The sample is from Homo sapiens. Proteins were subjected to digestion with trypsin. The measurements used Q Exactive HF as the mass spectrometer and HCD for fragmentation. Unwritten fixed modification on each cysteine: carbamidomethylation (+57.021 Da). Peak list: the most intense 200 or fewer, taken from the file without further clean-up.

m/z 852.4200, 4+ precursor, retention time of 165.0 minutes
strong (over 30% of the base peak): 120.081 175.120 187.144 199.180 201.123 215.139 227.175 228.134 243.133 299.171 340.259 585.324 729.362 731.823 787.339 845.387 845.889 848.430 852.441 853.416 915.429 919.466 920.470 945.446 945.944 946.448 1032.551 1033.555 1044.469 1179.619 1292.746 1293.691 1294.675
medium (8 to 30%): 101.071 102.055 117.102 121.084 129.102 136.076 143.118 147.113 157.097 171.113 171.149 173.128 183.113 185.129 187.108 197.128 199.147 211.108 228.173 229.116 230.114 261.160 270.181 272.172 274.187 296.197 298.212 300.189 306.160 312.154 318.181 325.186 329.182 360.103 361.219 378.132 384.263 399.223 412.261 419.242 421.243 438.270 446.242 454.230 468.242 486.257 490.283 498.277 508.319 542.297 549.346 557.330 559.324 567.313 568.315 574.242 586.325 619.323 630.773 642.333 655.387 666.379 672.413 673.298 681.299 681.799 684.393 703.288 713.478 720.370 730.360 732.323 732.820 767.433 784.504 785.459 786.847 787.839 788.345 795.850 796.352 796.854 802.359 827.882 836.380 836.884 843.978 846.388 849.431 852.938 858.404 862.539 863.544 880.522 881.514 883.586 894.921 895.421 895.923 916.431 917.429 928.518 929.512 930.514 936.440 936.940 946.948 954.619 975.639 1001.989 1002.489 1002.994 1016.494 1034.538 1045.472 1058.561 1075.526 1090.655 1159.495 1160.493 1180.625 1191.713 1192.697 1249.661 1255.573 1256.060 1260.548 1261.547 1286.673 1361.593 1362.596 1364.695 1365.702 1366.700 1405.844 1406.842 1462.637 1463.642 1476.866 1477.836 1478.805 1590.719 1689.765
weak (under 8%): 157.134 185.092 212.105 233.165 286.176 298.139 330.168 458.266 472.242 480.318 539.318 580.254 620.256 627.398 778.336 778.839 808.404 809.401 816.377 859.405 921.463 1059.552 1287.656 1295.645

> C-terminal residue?
Arginine, written R.

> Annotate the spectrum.
175.120: y1, 274.187: y2, 361.219: y3, 498.277: y4, 642.333: y6, 729.362: y7, 858.404: y8, 915.429: y9, 1044.469: y10, 1159.495: y11, 580.254: y11 2+, 1260.548: y12, 630.773: y12 2+, 1361.593: y13, 681.299: y13 2+, 1462.637: y14, 731.823: y14 2+, 795.850: y15 2+, 1689.765: y16, 845.387: y16 2+, 894.921: y17 2+, 945.446: y18 2+, 1001.989: y19 2+, 1075.526: y20 2+, 157.097: b2, 270.181: b3, 399.223: b4, 486.257: b5, 585.324: b6, 684.393: b7, 786.847: y15-H2O 2+, 787.339: y15-NH3 2+, 836.380: y16-H2O 2+, 936.440: y18-H2O 2+, 468.242: b5-H2O, 567.313: b6-H2O, 666.379: b7-H2O, 767.433: b8-H2O, 129.102: a2, 557.330: a6, 286.176: int. SVV, 300.189: int. VVT, 312.154: int. IES-H2O, 329.182: int. VQT, 330.168: int. IES, 360.103: int. EDD, 378.132: int. DDF, 101.071: imm(Q), 102.055: imm(E), 120.081: imm(F), 121.084: imm(F) 13C, 568.315: b6-H2O 13C, 586.325: b6 13C, 681.799: y13 2+ 13C, 730.360: y7 13C, 732.323: y14 2+ 13C, 732.820: y14 2+ 13C2, 787.839: y15-NH3 2+ 13C, 788.345: y15-NH3 2+ 13C2, 796.352: y15 2+ 13C, 796.854: y15 2+ 13C2, 836.884: y16-H2O 2+ 13C, 845.889: y16 2+ 13C, 846.388: y16 2+ 13C2, 859.405: y8 13C, 895.421: y17 2+ 13C, 895.923: y17 2+ 13C2, 916.431: y9 13C, 917.429: y9 13C2, 936.940: y18-H2O 2+ 13C, 945.944: y18 2+ 13C, 946.448: y18 2+ 13C2, 946.948: y18 2+ 13C3, 1002.489: y19 2+ 13C, 1002.994: y19 2+ 13C2, 1045.472: y10 13C, 1160.493: y11 13C, 1261.547: y12 13C, 1362.596: y13 13C, 1463.642: y14 13C

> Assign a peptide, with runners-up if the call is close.
- GVIESVVTIEDDFITVVQTTTDEGESGSHSVR [99%]

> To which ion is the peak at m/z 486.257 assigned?
The peak at m/z 486.257 is assigned to b5, which represents the first 5 residues (GVIES), charge 1+.